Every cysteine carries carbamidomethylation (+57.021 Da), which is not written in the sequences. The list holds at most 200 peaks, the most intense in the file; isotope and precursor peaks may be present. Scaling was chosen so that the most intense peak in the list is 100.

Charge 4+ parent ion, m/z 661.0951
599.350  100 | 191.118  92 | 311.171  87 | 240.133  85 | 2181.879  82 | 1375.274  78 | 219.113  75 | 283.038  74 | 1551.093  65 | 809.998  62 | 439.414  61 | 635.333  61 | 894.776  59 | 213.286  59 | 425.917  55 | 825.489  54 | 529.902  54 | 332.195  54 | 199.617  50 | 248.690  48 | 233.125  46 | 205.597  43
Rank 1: AFLADPSAFAVAAPAAAAESAAAPAAAAAK (60%)
Neutral mass: 2640.351 Da
Matched peaks: 599.350: y(7) | 219.113: b(2) | 332.195: b(3) | 191.118: a(2) | 240.133: AAP internal | 311.171: AAPA internal

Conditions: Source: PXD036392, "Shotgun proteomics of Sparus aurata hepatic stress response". Sample species: Sparus aurata. The protease used was trypsin. Acquisition was done on Q Exactive.